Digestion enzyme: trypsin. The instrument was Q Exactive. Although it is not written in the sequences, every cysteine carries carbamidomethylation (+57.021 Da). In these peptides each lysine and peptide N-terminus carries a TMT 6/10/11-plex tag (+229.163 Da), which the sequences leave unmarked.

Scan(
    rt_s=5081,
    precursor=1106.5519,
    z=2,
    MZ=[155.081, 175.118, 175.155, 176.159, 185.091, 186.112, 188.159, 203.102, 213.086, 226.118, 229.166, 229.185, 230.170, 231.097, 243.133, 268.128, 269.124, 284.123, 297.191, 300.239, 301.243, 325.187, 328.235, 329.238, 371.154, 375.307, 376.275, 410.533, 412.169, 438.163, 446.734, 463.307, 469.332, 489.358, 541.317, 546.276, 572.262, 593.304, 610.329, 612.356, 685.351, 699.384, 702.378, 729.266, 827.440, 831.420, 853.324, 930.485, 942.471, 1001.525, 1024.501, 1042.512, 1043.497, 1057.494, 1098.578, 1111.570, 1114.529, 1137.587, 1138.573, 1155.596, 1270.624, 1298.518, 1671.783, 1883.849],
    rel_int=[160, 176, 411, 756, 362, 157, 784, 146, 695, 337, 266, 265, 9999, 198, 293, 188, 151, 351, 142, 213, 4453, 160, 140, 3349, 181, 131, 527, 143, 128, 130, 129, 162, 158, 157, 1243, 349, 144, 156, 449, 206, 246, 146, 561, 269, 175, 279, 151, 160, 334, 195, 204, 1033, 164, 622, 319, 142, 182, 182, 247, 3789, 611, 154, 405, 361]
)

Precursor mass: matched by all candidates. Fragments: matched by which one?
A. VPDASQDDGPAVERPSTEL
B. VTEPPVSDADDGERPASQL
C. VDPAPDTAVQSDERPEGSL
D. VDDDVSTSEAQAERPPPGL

Candidate A. Totals of matched b and y ions: 18 for A, 2 for B, 5 for C and 2 for D.

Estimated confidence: very strong, 99%
Fragment annotation: whole tag at 230.170; a(1)+ at 301.243; y(11)+ at 1155.596; b(1)+ at 329.238; b(3)+ at 541.317; internal PD at 213.086; b(8)+ at 1057.494; y(12)+ at 1270.624; y(6)+ at 702.378; y(16)+ at 1671.783; internal PS at 185.091; y(18)+ at 1883.849; internal PDA at 284.123; y(5)+ at 546.276; internal GPA at 226.118; b(7)+ at 942.471; y(10)+ at 1098.578; y(2)-H2O+ at 243.133; y(7)+ at 831.420; y(11)-NH3+ at 1138.573; y(6)-NH3+ at 685.351; b(4)+ at 612.356; internal TE at 231.097; y(9)+ at 1001.525; b(9)+ at 1114.529; y(11)-H2O+ at 1137.587; internal PDAS at 371.154; b(6)+ at 827.440; internal GPAV at 325.187; internal GP at 155.081; y(8)+ at 930.485; b(5)+ at 699.384; internal TE-CO at 203.102